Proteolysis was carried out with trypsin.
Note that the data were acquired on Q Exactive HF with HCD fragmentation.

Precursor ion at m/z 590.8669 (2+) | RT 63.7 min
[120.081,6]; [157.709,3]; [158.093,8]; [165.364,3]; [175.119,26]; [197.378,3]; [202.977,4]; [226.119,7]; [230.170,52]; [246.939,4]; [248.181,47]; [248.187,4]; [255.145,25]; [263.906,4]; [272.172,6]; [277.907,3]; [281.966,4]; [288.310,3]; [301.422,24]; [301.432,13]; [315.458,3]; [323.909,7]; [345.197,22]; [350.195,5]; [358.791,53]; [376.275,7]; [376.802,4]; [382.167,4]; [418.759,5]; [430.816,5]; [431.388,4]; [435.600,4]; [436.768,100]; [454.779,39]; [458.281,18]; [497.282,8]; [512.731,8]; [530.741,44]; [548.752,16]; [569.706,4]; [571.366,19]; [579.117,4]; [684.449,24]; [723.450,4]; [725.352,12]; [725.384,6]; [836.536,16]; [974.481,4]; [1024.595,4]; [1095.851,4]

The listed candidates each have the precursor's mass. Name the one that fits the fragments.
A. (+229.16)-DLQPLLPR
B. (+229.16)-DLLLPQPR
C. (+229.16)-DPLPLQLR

(+229.16)-DLLLPQPR, listed as B. A count of matched b and y ions gives 6 for A, 9 for B and 3 for C.

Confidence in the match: 99%
Peak annotations:
230.170: cleaved tag
175.119: y1
255.145: y2-NH3
684.449: b4
345.197: b1
571.366: b3
458.281: b2
836.536: y7
158.093: y1-NH3
497.282: y4
272.172: y2
723.450: y6